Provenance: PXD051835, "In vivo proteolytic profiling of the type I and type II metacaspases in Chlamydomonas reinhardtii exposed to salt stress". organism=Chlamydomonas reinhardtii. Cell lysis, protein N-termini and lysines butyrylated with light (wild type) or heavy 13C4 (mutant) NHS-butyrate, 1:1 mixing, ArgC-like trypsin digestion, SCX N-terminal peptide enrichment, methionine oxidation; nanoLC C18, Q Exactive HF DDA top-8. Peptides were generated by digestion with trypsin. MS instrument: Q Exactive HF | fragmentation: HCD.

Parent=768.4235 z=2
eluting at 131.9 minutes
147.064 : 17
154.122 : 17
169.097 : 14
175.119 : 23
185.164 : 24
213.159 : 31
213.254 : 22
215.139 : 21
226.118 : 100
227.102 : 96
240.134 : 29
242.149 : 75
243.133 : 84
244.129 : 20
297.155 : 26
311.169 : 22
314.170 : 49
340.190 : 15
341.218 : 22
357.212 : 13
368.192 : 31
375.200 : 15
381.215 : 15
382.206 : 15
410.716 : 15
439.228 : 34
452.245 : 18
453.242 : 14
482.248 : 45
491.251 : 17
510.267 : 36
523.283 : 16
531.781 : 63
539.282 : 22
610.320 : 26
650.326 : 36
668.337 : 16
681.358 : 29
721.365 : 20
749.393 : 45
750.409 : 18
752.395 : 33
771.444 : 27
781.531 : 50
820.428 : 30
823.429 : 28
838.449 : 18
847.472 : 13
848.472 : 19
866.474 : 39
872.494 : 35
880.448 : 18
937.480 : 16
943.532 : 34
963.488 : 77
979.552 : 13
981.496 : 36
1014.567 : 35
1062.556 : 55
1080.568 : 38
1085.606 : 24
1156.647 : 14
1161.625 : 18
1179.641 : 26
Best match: LEAPGAAAAAGTVVLQP (confidence 0.99)
Precursor error: -2.0 ppm | Matched intensity: 47% | Bonds covered: 12 of 16 | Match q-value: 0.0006 | Taxon: Chlamydomonas reinhardtii | Observed mass: 1534.832 Da
Labelled peaks:
226.118	y2-H2O
227.102	y2-NH3
243.133	b2
963.488	b12-H2O
1062.556	b13-H2O
314.170	b3
1080.568	b13
981.496	b12
439.228	internal PGAAAA
752.395	b9
368.192	internal PGAAA
681.358	b8
823.429	b10
610.320	b7
1179.641	b14
297.155	internal APGA
341.218	internal VLQ
539.282	b6
215.139	a2
244.129	y2
1161.625	b14-H2O
880.448	b11
340.190	y3-NH3
357.212	y3
979.552	y11-H2O